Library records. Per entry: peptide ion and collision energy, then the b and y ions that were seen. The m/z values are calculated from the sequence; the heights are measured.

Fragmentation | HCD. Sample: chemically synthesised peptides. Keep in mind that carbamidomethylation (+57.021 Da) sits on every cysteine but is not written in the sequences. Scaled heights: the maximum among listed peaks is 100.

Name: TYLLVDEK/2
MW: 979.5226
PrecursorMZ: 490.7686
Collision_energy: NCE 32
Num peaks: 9
147.113 10 y1
265.118 56 b2
276.155 37 y2
378.202 12 b3
391.182 34 y3
490.251 39 y4
603.335 51 y5
716.419 100 y6
879.482 9 y7

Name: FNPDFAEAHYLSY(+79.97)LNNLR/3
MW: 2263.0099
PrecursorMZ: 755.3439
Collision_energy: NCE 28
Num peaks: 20
175.119 5 y1
262.119 29 b2
288.203 2 y2
402.246 2 y3
516.289 5 y4
629.373 4 y5
686.824 5 y10^2+
722.343 7 y11^2+
786.864 1 y12^2+
822.383 15 y13^2+
872.403 5 y6
895.917 26 y14^2+
953.430 19 y15^2+
959.435 18 y7
1001.957 100 y16^2+
1058.978 2 y17^2+
1072.519 12 y8
1235.582 9 y9
1372.641 5 y10
1443.678 2 y11

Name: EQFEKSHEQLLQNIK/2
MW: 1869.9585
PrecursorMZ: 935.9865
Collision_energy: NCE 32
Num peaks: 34
147.113 30 y1
258.108 74 b2
260.197 44 y2
374.240 88 y3
502.298 65 y4
534.219 19 b4
561.817 5 y9^2+
572.257 16 b9^2+
605.333 4 y10^2+
615.382 67 y5
628.799 18 b10^2+
662.314 13 b5
669.380 39 y11^2+
685.341 20 b11^2+
728.466 33 y6
733.902 30 y12^2+
749.370 56 b12^2+
806.392 81 b13^2+
807.436 71 y13^2+
856.525 40 y7
862.934 68 b14^2+
871.465 27 y14^2+
886.405 27 b7
985.568 45 y8
1015.448 26 b8
1122.627 67 y9
1143.506 21 b9
1209.659 100 y10
1256.591 31 b10
1337.754 40 y11
1369.675 35 b11
1466.796 7 y12
1497.733 15 b12
1611.776 5 b13

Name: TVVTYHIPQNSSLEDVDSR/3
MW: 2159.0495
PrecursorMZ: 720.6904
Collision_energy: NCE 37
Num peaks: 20
175.119 9 y1
201.123 55 b2
262.151 100 y2
300.192 4 b3
377.178 7 y3
401.239 3 b4
476.246 29 y4
564.303 2 b5
591.273 24 y5
701.362 14 b6
720.316 36 y6
814.446 12 b7
833.400 19 y7
920.432 20 y8
1007.464 11 y9
1039.557 2 b9
1121.507 11 y10
1249.566 3 y11
1346.618 51 y12
1459.702 5 y13

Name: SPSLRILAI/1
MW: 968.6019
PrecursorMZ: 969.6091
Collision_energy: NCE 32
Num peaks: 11
185.092 9 b2
272.124 11 b3
385.208 11 b4
541.309 100 b5
585.408 11 y5
654.393 24 b6
698.492 15 y6
767.477 21 b7
785.524 18 y7
838.515 66 b8
882.577 15 y8

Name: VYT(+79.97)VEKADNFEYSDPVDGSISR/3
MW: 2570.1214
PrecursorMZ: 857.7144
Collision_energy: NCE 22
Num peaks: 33
175.119 2 y1
262.151 4 y2
263.139 4 b2
415.722 52 y8^2+
444.153 2 b3
473.235 7 y9^2+
519.289 10 y5
598.283 15 y11^2+
624.271 7 b10^2+
634.315 13 y6
662.804 3 y12^2+
672.264 4 b5
688.792 34 b11^2+
733.384 8 y7
770.324 20 b12^2+
800.359 6 b6
813.840 8 b13^2+
830.437 100 y8
871.353 49 b14^2+
945.464 27 y9
969.414 5 b16^2+
1014.961 6 y18^2+
1026.927 3 b17^2+
1032.496 42 y10
1055.438 3 b18^2+
1100.466 5 b9
1155.002 4 y20^2+
1155.496 6 b20^2+
1195.559 21 y11
1247.534 9 b10
1324.602 4 y12
1376.577 15 b11
1741.699 5 b14

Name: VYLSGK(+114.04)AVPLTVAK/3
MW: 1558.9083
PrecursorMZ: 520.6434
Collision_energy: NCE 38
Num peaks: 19
147.113 18 y1
218.150 33 y2
263.139 63 b2
314.705 26 y6^2+
317.218 20 y3
376.223 7 b3
418.266 39 y4
463.255 2 b4
520.277 1 b5
520.827 3 y9^2+
531.350 15 y5
592.854 2 y11^2+
628.403 100 y6
727.471 11 y7
762.414 2 b6
798.508 16 y8
833.452 6 b7
1097.668 2 y10
1184.700 2 y11

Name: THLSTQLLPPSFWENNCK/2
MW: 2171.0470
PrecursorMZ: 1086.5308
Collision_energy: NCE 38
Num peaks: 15
147.113 4 y1
239.114 100 b2
307.143 13 y2
352.198 63 b3
439.230 6 b4
535.229 17 y4
540.278 4 b5
664.272 14 y5
668.336 24 b6
781.420 28 b7
850.351 6 y6
894.504 8 b8
1084.452 6 y8
1181.504 13 y9
1278.557 55 y10

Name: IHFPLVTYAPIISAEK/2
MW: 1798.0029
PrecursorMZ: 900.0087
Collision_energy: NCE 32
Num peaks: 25
147.113 3 y1
251.150 92 b2
276.155 2 y2
347.193 2 y3
398.219 100 b3
434.225 12 y4
521.790 2 b9^2+
547.309 7 y5
608.355 3 b5
701.403 2 y13^2+
707.424 4 b6
757.445 40 y7
774.937 5 y14^2+
808.472 1 b7
828.483 13 y8
843.467 2 y15^2+
971.535 1 b8
991.546 9 y9
1042.572 5 b9
1092.594 21 y10
1191.662 9 y11
1252.709 1 b11
1304.746 4 y12
1401.799 45 y13
1548.867 11 y14

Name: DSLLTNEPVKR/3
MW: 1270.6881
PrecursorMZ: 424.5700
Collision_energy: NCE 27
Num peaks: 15
175.119 8 y1
203.066 18 b2
250.171 3 y4^2+
303.214 2 y2
316.150 5 b3
371.714 13 y6^2+
402.282 1 y3
422.238 83 y7^2+
478.780 100 y8^2+
499.335 31 y4
535.322 30 y9^2+
578.838 3 y10^2+
628.378 10 y5
742.421 17 y6
843.468 15 y7

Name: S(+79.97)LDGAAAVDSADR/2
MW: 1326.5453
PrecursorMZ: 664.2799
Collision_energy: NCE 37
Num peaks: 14
175.119 52 y1
281.090 7 b2
290.146 5 y2
361.183 6 y3
396.117 4 b3
448.215 87 y4
453.138 4 b4
563.242 45 y5
662.310 52 y6
733.348 93 y7
804.385 100 y8
875.422 24 y9
932.443 77 y10
1047.470 33 y11

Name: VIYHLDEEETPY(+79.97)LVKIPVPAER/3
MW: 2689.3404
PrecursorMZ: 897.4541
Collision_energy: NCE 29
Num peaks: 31
175.119 6 y1
213.160 7 b2
391.232 1 y7^2+
455.279 2 y8^2+
472.251 16 y4
513.282 13 b4
571.320 2 y5
615.288 2 b10^2+
626.366 8 b5
668.373 100 y6
731.397 17 y12^2+
741.393 4 b6
781.457 28 y7
781.921 8 y13^2+
785.329 4 b12^2+
841.871 2 b13^2+
870.436 4 b7
909.552 19 y8
975.485 1 y16^2+
999.478 4 b8
1008.620 9 y9
1011.995 7 b16^2+
1032.998 7 y17^2+
1089.540 3 y18^2+
1121.704 3 y10
1128.521 8 b9
1158.582 5 b19^2+
1229.568 13 b10
1239.601 2 y20^2+
1461.786 2 y12
1569.651 2 b12

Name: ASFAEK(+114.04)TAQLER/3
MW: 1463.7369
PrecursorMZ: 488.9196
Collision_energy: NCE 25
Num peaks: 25
159.076 34 b2
175.119 15 y1
273.156 4 y4^2+
304.162 21 y2
306.145 12 b3
308.674 5 y5^2+
359.198 5 y6^2+
377.182 6 b4
417.246 57 y3
425.209 3 b7^2+
480.267 34 y7^2+
506.225 3 b5
544.788 32 y8^2+
545.304 92 y4
580.307 97 y9^2+
581.299 13 b10^2+
616.341 54 y5
653.841 100 y10^2+
697.357 39 y11^2+
717.389 53 y6
748.362 5 b6
849.410 4 b7
920.447 3 b8
959.527 12 y7
1088.569 6 y8

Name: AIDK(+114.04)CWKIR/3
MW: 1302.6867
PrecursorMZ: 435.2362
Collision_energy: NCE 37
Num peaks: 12
175.119 51 y1
185.128 10 b2
288.203 36 y2
301.692 1 y4^2+
381.708 8 y5^2+
416.298 40 y3
502.777 15 y6^2+
560.290 14 y7^2+
602.377 59 y4
762.408 100 y5
1004.546 3 y6
1119.573 5 y7